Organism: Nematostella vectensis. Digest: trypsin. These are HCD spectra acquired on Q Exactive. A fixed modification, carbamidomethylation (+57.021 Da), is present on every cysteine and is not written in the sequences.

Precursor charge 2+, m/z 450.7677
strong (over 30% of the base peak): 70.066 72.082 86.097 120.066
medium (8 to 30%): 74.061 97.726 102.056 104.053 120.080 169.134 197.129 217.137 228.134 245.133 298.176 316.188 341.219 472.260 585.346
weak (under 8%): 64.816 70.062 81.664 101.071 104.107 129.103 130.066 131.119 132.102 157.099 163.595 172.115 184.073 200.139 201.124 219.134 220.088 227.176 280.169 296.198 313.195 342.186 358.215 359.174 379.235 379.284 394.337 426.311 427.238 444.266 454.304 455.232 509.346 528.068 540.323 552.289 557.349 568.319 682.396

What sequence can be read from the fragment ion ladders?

The neutral mass is 899.521 Da for the 2+ precursor at m/z 450.7677.

y series (read from the C-terminus; start 19.018, water plus a proton):
y1 120.066: +101.048 = T
y2 219.134: +99.068 = V
y3 316.188: +97.054 = P
From the final y ion to the whole peptide (MH+): 584.34 = a gap that this step does not resolve

b ions, from the N-terminus, starting at a proton (1.007):
b2 245.133: +244.126 = a gap that could be F + P, or L/I + M
b3 358.215: +113.082 = L/I
b4 472.260: +114.045 = N
b5 585.346: +113.086 = L/I
b6 682.396: +97.050 = P
Difference between MH+ less water and the last b ion: 200.12 = a gap that could be L/I + S, or T + V

These steps get as far as <244.126>LNLPVT, leaving the gaps open. Leu and Ile weigh the same, so both are written L.

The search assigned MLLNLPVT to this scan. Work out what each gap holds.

ML accounts for the 244.126 gap (calc. 244.125).
Whole peptide: calculated 899.515 Da, measured 899.521.

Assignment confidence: very high, 99%
Fragment annotation: 70.066 = imm(P) | 72.082 = imm(V) | 74.061 = imm(T) | 86.097 = imm(L/I) | 102.056 = y1-H2O | 104.053 = imm(M) | 120.066 = y1 | 169.134 = internal-PV-CO | 197.129 = internal-PV | 200.139 = internal-LN-CO | 201.124 = y2-H2O | 217.137 = a2 | 219.134 = y2 | 227.176 = internal-LL | 228.134 = internal-LN | 245.133 = b2 | 298.176 = y3-H2O | 316.188 = y3 | 341.219 = internal-LLN | 358.215 = b3 | 444.266 = a4 | 454.304 = internal-LLNL | 455.232 = b4-NH3 | 472.260 = b4 | 557.349 = a5 | 568.319 = b5-NH3 | 585.346 = b5 | 682.396 = b6